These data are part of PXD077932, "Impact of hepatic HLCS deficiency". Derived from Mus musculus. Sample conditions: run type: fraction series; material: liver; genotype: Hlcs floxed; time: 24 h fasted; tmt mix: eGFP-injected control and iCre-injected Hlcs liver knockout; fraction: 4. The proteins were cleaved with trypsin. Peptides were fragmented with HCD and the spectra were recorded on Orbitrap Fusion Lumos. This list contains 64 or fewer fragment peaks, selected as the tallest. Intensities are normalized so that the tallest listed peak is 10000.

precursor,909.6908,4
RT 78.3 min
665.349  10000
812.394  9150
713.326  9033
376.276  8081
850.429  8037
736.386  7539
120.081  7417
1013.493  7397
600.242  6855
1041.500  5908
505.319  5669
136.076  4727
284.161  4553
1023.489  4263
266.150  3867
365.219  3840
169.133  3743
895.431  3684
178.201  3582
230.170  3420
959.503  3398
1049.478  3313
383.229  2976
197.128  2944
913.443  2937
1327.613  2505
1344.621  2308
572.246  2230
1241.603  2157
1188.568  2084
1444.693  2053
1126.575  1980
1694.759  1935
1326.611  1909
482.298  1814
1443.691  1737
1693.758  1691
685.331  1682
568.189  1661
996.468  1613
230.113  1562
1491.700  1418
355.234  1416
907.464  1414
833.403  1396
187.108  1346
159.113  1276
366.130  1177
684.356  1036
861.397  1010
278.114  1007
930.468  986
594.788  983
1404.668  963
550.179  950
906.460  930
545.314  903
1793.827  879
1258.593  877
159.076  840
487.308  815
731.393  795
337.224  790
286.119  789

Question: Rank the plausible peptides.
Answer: DAFEHIVTQFSSVPVSVVSDSYDIYNAC[+57.0215]EK[+229.1629]
Estimated confidence: firm

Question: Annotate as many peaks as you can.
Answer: Imm-F = 120.081, Imm-Y = 136.076, a(2) = 159.076, int(SV-CO) = 159.113, int(VP-CO) = 169.133, int(SV) = 187.108, int(VP) = 197.128, int(TQ) = 230.113, whole tag = 230.170, int(SVP-H2O) = 266.150, int(YN) = 278.114, int(SVP) = 284.161, int(DSY) = 366.130, y(1) = 376.276, int(SVPV) = 383.229, int(PVSVV) = 482.298, y(2)-H2O = 487.308, y(2) = 505.319, a(5) = 572.246, b(10)++ = 594.788, b(5) = 600.242, y(3) = 665.349, a(6) = 685.331, b(6) = 713.326, y(4) = 736.386, b(7) = 812.394, y(5)-NH3 = 833.403, y(5) = 850.429, b(8)-H2O = 895.431, b(8) = 913.443, y(6)-NH3 = 996.468, y(6) = 1013.493, b(9)-H2O = 1023.489, b(9) = 1041.500, y(7) = 1126.575, b(10) = 1188.568, y(8) = 1241.603, b(12)-H2O = 1344.621, y(9) = 1404.668, b(13)-H2O = 1443.691, b(13)-H2O isotope = 1444.693, y(10) = 1491.700, y(12) = 1693.758, y(12) isotope = 1694.759